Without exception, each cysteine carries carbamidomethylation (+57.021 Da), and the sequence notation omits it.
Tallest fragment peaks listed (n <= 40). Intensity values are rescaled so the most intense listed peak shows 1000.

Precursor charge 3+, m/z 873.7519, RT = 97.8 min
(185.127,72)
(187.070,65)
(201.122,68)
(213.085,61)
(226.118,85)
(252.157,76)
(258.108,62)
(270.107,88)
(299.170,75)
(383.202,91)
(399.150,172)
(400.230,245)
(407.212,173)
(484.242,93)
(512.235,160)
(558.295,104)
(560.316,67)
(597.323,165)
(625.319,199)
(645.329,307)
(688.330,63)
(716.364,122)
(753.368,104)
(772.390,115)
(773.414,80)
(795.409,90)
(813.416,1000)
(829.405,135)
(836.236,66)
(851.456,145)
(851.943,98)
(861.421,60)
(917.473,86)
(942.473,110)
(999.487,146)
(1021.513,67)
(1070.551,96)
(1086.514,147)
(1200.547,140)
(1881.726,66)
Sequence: PDGELLFGIQYWNSGEPASGTPAGR
Probability correct: 0.99
Modifications: none
Monoisotopic mass: 2618.2401 Da
Precursor mass error: -2.4 ppm
Matched intensity: 78%
Bonds covered: 17 of 24
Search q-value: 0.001
Source protein: Uncharacterized protein (NITMOv2_4476, A0A0K2GIT2)
Taxon: Nitrospira moscoviensis
Peptide ends: one end was not made by the enzyme
Order taken from the database: P1-D2, I9-Q10, Y11-W12, G20-T21, P22-R25
Ions assigned: [(400.230, "y4"), (558.295, "y6"), (645.329, "y7"), (716.364, "y8"), (813.416, "y9"), (407.212, "y9²⁺"), (942.473, "y10"), (999.487, "y11"), (1086.514, "y12"), (1200.547, "y13"), (213.085, "b2"), (270.107, "b3"), (399.150, "b4"), (512.235, "b5"), (625.319, "b6"), (772.390, "b7"), (829.405, "b8"), (1070.551, "b10"), (383.202, "y4-NH3"), (795.409, "y9-H2O"), (484.242, "a5"), (597.323, "a6"), (187.070, "int GE"), (226.118, "int PAG"), (299.170, "int GIQ")]

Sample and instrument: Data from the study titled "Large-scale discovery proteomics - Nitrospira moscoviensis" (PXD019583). The sample was obtained from Nitrospira moscoviensis. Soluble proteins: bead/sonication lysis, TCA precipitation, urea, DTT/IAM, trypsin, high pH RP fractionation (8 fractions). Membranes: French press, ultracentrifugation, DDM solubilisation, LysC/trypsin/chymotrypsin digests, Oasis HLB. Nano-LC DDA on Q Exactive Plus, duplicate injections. Sample conditions: run type: fraction series; strain: M-1; genome: NZ_CP011801.1; material: cells; medium: NOB mineral salts medium with nitrite; setting: membrane bioreactor, steady state; extract: soluble protein fraction, high pH reversed-phase fractionated; fraction: high pH fraction 6. Digestion of the proteins employed trypsin.